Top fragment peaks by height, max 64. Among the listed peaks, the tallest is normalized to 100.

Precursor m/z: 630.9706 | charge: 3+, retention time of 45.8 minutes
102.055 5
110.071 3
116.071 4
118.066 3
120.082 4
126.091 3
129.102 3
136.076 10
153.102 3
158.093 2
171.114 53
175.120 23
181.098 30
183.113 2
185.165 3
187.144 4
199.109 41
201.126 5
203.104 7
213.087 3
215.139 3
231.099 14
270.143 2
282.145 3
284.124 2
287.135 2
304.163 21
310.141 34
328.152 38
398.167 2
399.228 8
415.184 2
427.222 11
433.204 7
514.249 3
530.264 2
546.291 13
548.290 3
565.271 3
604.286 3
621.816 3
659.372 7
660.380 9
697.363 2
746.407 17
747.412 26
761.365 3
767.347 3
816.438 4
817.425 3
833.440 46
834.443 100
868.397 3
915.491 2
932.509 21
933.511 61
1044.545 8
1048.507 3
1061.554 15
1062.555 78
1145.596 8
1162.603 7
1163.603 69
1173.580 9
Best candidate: KTTDSDLYVTYDQWR (90%)
Explained intensity: 5%
Bonds covered: 5 of 14
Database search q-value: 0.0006
Source protein: Truncated non-functional calcium-binding mitochondrial carrier SAL1-1 (SAL1, D6W196)
Protein positions: 168-182
Protein's organism: Saccharomyces cerevisiae
Stretches of unproven order: K1-L7, Y8-V9, D12-W14
Fragment annotation: imm. Y at 136.076, y1-NH3 at 158.093, y1 at 175.120, y4 at 604.286, b7 at 761.365, y5 at 767.347, y6 at 868.397

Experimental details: Sample origin: Saccharomyces cerevisiae. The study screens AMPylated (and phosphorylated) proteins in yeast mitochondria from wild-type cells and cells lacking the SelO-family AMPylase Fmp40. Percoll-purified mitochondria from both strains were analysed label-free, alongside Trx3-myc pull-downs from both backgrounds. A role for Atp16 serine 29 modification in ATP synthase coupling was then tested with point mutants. Percoll-gradient purified mitochondria from YPGlyA-grown cells, guanidine lysis, acetone precipitation, tryptic digestion; Evosep One with Orbitrap Exploris 480, DDA positive mode; searches include phosphoadenosine (HKSTY) and phosphorylation variable modifications. Experimental condition: material: mitochondria; genotype: wild type; method: Orbitrap Exploris 480, DDA positive mode. The protease here was trypsin. Method used for fragmentation: HCD.